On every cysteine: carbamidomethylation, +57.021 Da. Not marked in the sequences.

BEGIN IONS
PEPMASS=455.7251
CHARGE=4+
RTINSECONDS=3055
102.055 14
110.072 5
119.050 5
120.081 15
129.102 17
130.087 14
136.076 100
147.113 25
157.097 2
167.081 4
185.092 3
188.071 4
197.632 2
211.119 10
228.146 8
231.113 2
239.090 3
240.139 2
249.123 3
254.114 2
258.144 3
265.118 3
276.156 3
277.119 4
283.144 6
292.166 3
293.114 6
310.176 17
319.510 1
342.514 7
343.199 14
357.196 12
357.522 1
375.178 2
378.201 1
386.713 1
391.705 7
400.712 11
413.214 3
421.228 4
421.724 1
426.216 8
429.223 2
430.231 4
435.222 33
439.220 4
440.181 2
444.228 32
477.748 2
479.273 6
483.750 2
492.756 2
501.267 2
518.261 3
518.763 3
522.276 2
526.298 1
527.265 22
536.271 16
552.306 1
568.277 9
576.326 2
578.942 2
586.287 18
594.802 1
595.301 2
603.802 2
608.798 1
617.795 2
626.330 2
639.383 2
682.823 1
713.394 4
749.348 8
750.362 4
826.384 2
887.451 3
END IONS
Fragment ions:
m/z 102.055: imm(E)
m/z 110.072: imm(H)
m/z 120.081: imm(F)
m/z 129.102: y1-18
m/z 130.087: y1-17
m/z 136.076: imm(Y)
m/z 147.113: y1
m/z 157.097: internal SP-28
m/z 167.081: internal SP-18
m/z 185.092: internal SP
m/z 211.119: b2-17
m/z 228.146: b2
m/z 240.139: b5^2+
m/z 249.123: internal EF-28
m/z 265.118: internal YE-28
m/z 277.119: internal EF
m/z 292.166: y2-18
m/z 293.114: internal YE
m/z 310.176: y2
m/z 357.196: b7^2+
m/z 375.178: y5^2+
m/z 391.705: b8-18^2+
m/z 400.712: b8^2+
m/z 435.222: b9-18^2+
m/z 440.181: internal YEF
m/z 444.228: b9^2+
m/z 479.273: b5
m/z 483.750: b10-18^2+
m/z 492.756: b10^2+
m/z 527.265: b11-18^2+
m/z 536.271: b11^2+
m/z 568.277: y4-18
m/z 576.326: b6
m/z 586.287: y4
m/z 608.798: b12-18^2+
m/z 749.348: y5
m/z 887.451: b9
Peptide: ARPPGPHSSPSYEFYK (confidence 0.99)
Mods: none
Formula: C84H118N22O24
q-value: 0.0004
Organism: Mus musculus
Residues the ladder does not order: A1-R2, P3-G5, E13-F14

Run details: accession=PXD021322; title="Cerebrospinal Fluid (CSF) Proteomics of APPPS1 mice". Species sampled: Mus musculus. The sample: material: cerebrospinal fluid; time: adult. The peptides come from proteins digested with trypsin. The instrument was Q Exactive, and the fragmentation method was HCD.